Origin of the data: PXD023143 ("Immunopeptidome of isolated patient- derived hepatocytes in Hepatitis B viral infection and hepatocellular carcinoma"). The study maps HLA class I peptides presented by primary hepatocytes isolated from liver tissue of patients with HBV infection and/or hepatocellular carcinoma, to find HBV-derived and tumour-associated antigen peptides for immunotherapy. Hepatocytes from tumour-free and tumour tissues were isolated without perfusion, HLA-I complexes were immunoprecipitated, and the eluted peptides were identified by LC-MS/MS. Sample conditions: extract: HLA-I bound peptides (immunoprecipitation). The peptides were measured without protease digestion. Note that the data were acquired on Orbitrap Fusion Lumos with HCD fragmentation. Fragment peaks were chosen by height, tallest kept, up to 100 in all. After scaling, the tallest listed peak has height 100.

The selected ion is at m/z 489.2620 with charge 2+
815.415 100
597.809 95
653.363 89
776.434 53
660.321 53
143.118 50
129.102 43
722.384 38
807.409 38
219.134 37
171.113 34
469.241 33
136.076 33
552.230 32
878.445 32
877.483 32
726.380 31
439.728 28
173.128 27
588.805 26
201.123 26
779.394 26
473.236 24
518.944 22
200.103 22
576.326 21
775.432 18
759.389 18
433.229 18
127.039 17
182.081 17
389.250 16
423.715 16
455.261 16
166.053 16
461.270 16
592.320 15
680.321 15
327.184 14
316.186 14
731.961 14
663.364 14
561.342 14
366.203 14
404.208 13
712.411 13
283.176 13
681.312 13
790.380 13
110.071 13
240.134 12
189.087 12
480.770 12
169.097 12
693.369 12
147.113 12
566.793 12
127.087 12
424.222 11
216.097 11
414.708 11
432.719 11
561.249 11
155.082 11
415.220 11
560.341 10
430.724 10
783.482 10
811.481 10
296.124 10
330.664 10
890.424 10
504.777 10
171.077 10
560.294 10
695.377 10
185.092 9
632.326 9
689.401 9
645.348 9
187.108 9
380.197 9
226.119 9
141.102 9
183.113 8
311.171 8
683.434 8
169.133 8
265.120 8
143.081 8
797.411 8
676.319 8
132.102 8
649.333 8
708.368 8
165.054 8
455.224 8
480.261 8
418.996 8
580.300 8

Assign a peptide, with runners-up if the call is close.
VANTHHVSL (99%)

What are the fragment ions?
110.071 Imm-H | 132.102 y1+ | 143.118 a2+ | 171.113 b2+ | 201.123 y2-H2O+ | 219.134 y2+ | 330.664 b6++ | 380.197 b7++ | 404.208 y7++ | 414.708 b8-H2O++ | 423.715 b8++ | 430.724 y8-H2O++ | 439.728 y8++ | 455.261 y4+ | 480.261 parent-H2O++ | 592.320 y5+ | 632.326 a6+ | 660.321 b6+ | 693.369 y6+ | 759.389 b7+ | 790.380 y7-NH3+ | 807.409 y7+ | 878.445 y8+
Likely also present: AQVKPDGTY/2 at m/z 489.75, with 182.081 y1+ | 200.103 b2+ | 552.230 y5+ | 680.321 y6+ | 779.394 y7+ | 797.411 b8+